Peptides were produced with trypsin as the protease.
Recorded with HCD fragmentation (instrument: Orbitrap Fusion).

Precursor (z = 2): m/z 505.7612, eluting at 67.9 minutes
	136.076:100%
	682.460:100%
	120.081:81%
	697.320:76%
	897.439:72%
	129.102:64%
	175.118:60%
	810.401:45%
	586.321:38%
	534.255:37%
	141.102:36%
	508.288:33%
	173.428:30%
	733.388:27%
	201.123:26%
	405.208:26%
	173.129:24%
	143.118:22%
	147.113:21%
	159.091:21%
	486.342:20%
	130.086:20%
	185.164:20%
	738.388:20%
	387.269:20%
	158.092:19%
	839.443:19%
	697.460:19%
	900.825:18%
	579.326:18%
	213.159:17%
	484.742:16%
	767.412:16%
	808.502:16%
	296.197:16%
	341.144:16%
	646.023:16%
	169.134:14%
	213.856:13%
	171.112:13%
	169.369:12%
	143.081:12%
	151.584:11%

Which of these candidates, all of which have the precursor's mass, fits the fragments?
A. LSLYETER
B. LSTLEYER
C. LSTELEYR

A: LSLYETER. Compare the matched b and y ions: 7 for A, 4 for B and 4 for C.

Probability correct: 0.99
Fragment annotation:
  175.118 y1+ +R
  405.208 y3+ +TE
  534.255 y4+ +E
  697.320 y5+ +Y
  810.401 y6+ +L
  897.439 y7+ +S
  201.123 b2+ +LS
  158.092 y1-NH3+
  296.197 b3-H2O+
  173.129 a2+
  136.076 imm(Y)